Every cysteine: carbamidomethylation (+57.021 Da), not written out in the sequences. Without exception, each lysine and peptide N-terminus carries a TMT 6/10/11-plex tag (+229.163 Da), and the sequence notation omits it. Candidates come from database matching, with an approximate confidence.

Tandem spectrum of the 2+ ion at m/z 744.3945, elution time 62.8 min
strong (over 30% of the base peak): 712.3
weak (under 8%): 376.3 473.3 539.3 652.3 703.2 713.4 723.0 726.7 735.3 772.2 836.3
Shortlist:
#1 GGEM[+15.9949]TDIYK	fairly confident
Elemental formula: C59[13C]8H108N12[15N]2O21S
Calculated monoisotopic mass: 1486.7743 Da
Mass error: +0.1 ppm
Share of listed intensity explained: 13%
Bonds covered: 4 of 8
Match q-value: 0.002
Protein match: ATP-dependent RNA helicase DOB1 (PAPYR_3393, A0ABQ8UMG4)
Position in protein: 362-370
Neutral mass: 1486.774 Da
Order taken from the database: G1-E3, M4-D6
Fragment assignments:
* 652.3 = y3
* 735.3 = p-H2O 2+
* 836.3 = b6
* 703.2 = b5-H2O
* 473.3 = b3
* 539.3 = y2
* 376.3 = y1

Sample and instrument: Species: Paratrimastix pyriformis. Conditions of this sample: material: cells; tmt channels: differential centrifugation subcellular fractions (LOPIT). Proteolysis was carried out with trypsin. Spectra from Orbitrap Fusion, fragmentation method CID. The fragment scans are low resolution (about ±0.5 m/z).